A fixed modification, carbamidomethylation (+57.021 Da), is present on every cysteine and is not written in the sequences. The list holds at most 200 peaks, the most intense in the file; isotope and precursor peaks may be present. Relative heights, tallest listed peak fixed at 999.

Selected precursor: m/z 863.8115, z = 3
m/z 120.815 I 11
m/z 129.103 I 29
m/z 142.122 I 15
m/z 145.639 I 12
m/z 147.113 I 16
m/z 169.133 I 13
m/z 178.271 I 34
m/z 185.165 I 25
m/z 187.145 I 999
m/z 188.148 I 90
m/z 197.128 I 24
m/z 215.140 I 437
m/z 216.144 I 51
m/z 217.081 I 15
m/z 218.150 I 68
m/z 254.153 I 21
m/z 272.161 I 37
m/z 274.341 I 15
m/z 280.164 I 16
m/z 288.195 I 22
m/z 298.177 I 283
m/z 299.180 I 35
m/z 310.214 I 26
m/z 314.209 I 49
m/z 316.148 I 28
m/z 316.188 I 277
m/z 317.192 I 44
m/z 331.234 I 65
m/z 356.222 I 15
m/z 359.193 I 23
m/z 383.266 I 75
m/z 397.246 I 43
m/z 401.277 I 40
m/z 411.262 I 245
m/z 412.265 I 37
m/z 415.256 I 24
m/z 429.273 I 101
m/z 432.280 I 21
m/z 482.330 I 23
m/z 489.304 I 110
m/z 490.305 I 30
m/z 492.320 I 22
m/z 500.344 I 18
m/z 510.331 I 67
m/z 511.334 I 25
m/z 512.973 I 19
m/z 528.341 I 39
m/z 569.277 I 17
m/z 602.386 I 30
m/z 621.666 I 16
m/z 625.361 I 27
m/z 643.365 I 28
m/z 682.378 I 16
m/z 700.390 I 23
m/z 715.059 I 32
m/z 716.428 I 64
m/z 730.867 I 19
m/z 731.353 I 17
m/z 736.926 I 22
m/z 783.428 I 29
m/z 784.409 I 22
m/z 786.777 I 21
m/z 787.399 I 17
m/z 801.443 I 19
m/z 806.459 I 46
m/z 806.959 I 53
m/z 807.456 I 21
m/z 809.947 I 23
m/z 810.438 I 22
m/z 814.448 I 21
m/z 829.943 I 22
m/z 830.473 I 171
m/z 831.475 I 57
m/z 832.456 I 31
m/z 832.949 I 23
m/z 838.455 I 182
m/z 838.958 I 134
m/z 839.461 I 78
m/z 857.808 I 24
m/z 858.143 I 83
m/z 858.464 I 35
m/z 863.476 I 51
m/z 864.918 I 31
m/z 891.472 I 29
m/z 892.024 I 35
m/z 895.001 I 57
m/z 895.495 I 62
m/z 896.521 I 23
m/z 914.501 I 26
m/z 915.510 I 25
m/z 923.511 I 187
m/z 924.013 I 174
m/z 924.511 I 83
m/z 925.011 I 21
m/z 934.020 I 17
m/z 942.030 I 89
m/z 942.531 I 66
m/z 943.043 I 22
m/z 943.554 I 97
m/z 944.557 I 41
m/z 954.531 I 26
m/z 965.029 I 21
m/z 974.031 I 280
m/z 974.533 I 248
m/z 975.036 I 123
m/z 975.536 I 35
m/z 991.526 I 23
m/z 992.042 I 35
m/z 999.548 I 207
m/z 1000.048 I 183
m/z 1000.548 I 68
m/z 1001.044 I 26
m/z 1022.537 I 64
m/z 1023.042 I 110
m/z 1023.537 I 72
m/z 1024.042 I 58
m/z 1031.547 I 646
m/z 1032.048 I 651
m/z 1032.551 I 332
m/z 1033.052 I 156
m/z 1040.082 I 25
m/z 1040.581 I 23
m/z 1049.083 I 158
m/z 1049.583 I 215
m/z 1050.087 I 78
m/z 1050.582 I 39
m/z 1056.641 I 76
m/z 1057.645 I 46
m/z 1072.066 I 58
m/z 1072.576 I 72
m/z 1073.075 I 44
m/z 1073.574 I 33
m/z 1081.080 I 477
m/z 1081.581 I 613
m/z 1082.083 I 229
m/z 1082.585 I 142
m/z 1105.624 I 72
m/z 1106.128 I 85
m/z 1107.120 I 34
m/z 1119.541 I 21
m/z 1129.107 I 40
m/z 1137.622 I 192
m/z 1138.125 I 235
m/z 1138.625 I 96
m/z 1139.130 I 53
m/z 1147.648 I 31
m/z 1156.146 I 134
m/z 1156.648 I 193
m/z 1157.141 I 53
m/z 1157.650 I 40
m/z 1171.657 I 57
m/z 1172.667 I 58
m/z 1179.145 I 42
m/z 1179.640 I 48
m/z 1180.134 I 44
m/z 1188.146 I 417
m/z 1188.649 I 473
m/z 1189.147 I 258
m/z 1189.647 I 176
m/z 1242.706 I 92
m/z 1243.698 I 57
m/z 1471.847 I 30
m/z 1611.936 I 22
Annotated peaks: 147.11 is y_1 +K; 218.15 is y_2 +A; 331.23 is y_3 +I; 432.28 is y_4 +T; 489.30 is y_5 +G; 602.39 is y_6 +L; 716.43 is y_7 +N; 830.47 is y_8 +N; 943.55 is y_9 +I; 1056.64 is y_10 +L; 1171.66 is y_11 +D; 1242.71 is y_12 +A; 1471.85 is y_14 +TK; 809.95 is y_15^2 +M(+15.99); 838.46 is y_16^2 +G; 895.00 is y_17^2 +I; 923.51 is y_18^2 +G; 974.03 is y_19^2 +T; 1031.55 is y_20^2 +D; 1081.08 is y_21^2 +V; 1137.62 is y_22^2 +I; 1188.15 is y_23^2 +T; 215.14 is b_2 +TL; 316.19 is b_3 +T; 429.27 is b_4 +I; 528.34 is b_5 +V; 643.37 is b_6 +D; 801.44 is b_8 +TG; 129.10 is y_1-H2O; 314.21 is y_3-NH3; 415.26 is y_4-NH3; 806.46 is y_16-CH4SO^2; 829.94 is y_16-NH3^2; 914.50 is y_18-H2O^2; 942.03 is y_19-CH4SO^2; 965.03 is y_19-H2O^2; 999.55 is y_20-CH4SO^2; 1022.54 is y_20-H2O^2; 1023.04 is y_20-NH3^2; 1049.08 is y_21-CH4SO^2; 1072.07 is y_21-H2O^2; 1105.62 is y_22-CH4SO^2; 1129.11 is y_22-NH3^2; 1156.15 is y_23-CH4SO^2; 1179.15 is y_23-H2O^2; 197.13 is b_2-H2O; 298.18 is b_3-H2O; 411.26 is b_4-H2O; 510.33 is b_5-H2O; 625.36 is b_6-H2O; 783.43 is b_8-H2O; 896.52 is b_9-H2O; 187.15 is a_2; 288.20 is a_3; 401.28 is a_4; 500.34 is a_5; 857.81 is parent-H2O^3; 858.14 is parent-NH3^3; 217.08 is internal DT; 272.16 is internal TGI; 316.15 is internal VDT; 188.15 is a_2 iso1; 216.14 is b_2 iso1; 299.18 is b_3-H2O iso1; 317.19 is b_3 iso1; 412.27 is b_4-H2O iso1; 490.31 is y_5 iso1; 511.33 is b_5-H2O iso1; 806.96 is y_16-CH4SO^2 iso1; 807.46 is y_16-CH4SO^2 iso2; 831.48 is y_8 iso1; 838.96 is y_16^2 iso1; 839.46 is y_16^2 iso2; 895.50 is y_17^2 iso1; 924.01 is y_18^2 iso1; 924.51 is y_18^2 iso2; 925.01 is y_18^2 iso3; 942.53 is y_19-CH4SO^2 iso1; 944.56 is y_9 iso1; 974.53 is y_19^2 iso1; 975.04 is y_19^2 iso2; 975.54 is y_19^2 iso3; 1000.05 is y_20-CH4SO^2 iso1; 1000.55 is y_20-CH4SO^2 iso2; 1001.04 is y_20-CH4SO^2 iso3; 1023.54 is y_20-NH3^2 iso1; 1024.04 is y_20-NH3^2 iso2; 1032.05 is y_20^2 iso1; 1032.55 is y_20^2 iso2; 1033.05 is y_20^2 iso3; 1049.58 is y_21-CH4SO^2 iso1; 1050.09 is y_21-CH4SO^2 iso2; 1050.58 is y_21-CH4SO^2 iso3; 1057.65 is y_10 iso1; 1072.58 is y_21-H2O^2 iso1; 1073.08 is y_21-H2O^2 iso2; 1073.57 is y_21-H2O^2 iso3; 1081.58 is y_21^2 iso1; 1082.08 is y_21^2 iso2; 1082.59 is y_21^2 iso3; 1106.13 is y_22-CH4SO^2 iso1; 1138.13 is y_22^2 iso1; 1138.63 is y_22^2 iso2; 1139.13 is y_22^2 iso3; 1156.65 is y_23-CH4SO^2 iso1; 1157.14 is y_23-CH4SO^2 iso2; 1157.65 is y_23-CH4SO^2 iso3; 1172.67 is y_11 iso1; 1179.64 is y_23-H2O^2 iso1; 1180.13 is y_23-H2O^2 iso2; 1188.65 is y_23^2 iso1; 1189.15 is y_23^2 iso2; 1189.65 is y_23^2 iso3
What it could be: {"TLTIVDTGIGM(+15.99)TKADLINNLGTIAK": "50%", "TLTLVDTGIGM(+15.99)TKADLINNLGTIAK": "50%"}

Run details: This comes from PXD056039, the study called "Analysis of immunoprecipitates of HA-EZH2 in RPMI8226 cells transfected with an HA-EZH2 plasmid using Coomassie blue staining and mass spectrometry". The biological source of the sample is Homo sapiens. The sample: strain: RPMI8226; material: myeloma cell line immunoprecipitate; genotype: transfected with HA-EZH2 plasmid; treatment: anti-HA immunoprecipitation (bait HA-EZH2); extract: anti-HA immunoprecipitate, SDS-PAGE gel band, trypsin digest. Cleaved with trypsin. Fragmentation: HCD; instrument: LTQ Orbitrap.